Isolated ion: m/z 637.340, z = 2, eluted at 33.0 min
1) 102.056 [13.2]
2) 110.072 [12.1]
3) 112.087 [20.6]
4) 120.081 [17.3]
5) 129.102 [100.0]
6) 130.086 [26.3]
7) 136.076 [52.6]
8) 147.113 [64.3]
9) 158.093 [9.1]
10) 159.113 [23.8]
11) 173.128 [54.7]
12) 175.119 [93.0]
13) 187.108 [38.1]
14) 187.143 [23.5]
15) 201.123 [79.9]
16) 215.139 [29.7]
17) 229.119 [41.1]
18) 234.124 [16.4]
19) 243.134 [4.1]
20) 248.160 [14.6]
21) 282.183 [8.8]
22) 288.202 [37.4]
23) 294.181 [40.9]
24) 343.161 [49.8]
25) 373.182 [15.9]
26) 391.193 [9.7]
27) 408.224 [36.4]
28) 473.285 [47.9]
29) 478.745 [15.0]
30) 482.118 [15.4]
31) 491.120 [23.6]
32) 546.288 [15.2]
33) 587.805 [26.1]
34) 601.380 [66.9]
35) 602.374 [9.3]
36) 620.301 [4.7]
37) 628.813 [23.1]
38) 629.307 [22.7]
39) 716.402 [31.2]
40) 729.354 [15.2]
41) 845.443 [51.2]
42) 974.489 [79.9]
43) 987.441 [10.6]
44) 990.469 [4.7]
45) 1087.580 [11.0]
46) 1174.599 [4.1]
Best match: VSIEEDKGLQR
How sure: very strong
Share of listed intensity explained: 38% | Measured neutral mass: 1272.665 Da
Ion assignments:
175.119  y1+
473.285  y4+
601.380  y5+
716.402  y6+
845.443  y7+
974.489  y8+
1087.580  y9+
1174.599  y10+
587.805  y10++
187.108  b2+
158.093  y1-NH3+
478.745  y8-H2O++
282.183  b3-H2O+
159.113  a2+
102.056  imm(E)
112.087  imm(R-NH3)

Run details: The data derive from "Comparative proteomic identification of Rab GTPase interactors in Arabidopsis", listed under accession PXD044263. Sample source (organism): Arabidopsis thaliana. The sample: strain: Col-0; material: roots; treatment: naphthyl acetic acid; dose: 5 µM; time: 3 days after treatment (17 days growth); medium: 0.3x Murashige and Skoog, 1% sucrose, liquid; extract: anti-GFP co-immunoprecipitation of crosslinked microsomes. The digestion used trypsin. Tandem mass spectra were obtained on Q Exactive.